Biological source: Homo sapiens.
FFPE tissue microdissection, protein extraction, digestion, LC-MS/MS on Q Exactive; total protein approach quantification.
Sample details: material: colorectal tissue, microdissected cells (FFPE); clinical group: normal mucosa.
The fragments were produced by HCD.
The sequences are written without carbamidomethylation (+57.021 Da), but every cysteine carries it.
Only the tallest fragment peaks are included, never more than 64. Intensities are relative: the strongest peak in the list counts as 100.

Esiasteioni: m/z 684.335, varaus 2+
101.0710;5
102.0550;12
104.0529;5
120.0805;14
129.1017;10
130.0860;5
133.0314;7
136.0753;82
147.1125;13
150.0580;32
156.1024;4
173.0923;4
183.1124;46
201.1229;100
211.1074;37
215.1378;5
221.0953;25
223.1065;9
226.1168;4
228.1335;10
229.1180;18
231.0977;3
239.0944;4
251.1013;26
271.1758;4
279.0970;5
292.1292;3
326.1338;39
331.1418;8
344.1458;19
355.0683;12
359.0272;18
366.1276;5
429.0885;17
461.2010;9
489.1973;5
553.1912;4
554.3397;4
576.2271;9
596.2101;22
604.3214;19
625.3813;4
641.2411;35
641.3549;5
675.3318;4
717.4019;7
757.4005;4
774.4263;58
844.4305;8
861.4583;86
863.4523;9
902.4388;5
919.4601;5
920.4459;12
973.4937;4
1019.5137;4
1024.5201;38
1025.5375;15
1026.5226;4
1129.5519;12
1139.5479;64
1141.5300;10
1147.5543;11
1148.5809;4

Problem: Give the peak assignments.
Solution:
201.1229  a_2+
861.4583  y_8+
136.0753  Y immonium
1139.5479  y_10+
774.4263  y_7+
326.1338  b_3-H2O+
1024.5201  y_9+
211.1074  b_2-H2O+
150.0580  y_1+
251.1013  internal YS
221.0953  y_2+
344.1458  b_3+
604.3214  y_5+
229.1180  b_2+
102.0550  a_1+
1129.5519  b_10-H2O+
920.4459  b_8+
228.1335  internal VQ
576.2271  b_5-H2O+
223.1065  internal YS-CO
844.4305  y_8-NH3+
331.1418  y_3-H2O+
717.4019  y_6+
279.0970  internal DY
489.1973  b_4-H2O+
366.1276  internal DYS
104.0529  M immonium
101.0710  Q immonium
902.4388  b_8-H2O+
675.3318  parent-H2O++
757.4005  y_7-NH3+
1019.5137  b_9+

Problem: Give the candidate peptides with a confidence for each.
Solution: EVDYSGLRVQAM
How sure: 99%

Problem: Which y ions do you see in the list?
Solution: y1, y2, y5, y6, y7, y8, y9 and y10.